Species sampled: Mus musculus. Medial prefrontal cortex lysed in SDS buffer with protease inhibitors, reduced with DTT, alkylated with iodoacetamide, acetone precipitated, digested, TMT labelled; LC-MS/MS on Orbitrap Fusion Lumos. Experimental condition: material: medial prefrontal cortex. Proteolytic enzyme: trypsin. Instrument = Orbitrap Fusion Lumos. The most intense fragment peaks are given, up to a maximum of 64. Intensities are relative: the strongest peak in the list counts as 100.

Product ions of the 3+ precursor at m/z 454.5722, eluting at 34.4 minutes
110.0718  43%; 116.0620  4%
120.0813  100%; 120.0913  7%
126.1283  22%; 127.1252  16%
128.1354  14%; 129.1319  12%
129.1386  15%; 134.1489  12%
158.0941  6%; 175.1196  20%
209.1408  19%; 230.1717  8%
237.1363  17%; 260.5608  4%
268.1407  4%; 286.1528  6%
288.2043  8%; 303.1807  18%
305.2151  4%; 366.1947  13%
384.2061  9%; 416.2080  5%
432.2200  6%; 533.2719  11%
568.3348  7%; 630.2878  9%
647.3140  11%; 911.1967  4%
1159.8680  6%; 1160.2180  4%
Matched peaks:
| m/z | ion |
|---|---|
| 175.1196 | y(1) |
| 303.1807 | y(2) |
| 432.2200 | y(3) |
| 533.2719 | y(4) |
| 647.3140 | y(5) |
| 237.1363 | b(2) |
| 384.2061 | b(3) |
| 568.3348 | b(5) |
| 158.0941 | y(1)-17 |
| 286.1528 | y(2)-17 |
| 630.2878 | y(5)-17 |
| 366.1947 | b(3)-18 |
| 209.1408 | a(2) |
| 110.0718 | H immonium |
| 120.0813 | F immonium |
Possible sequences:
#1 HVFALFNTEQR | uncertain, 60%
#2 HVFAIFNTEQR | uncertain, 40%
These differ only by I and L, which have the same mass.
Measured neutral mass: 1360.695 Da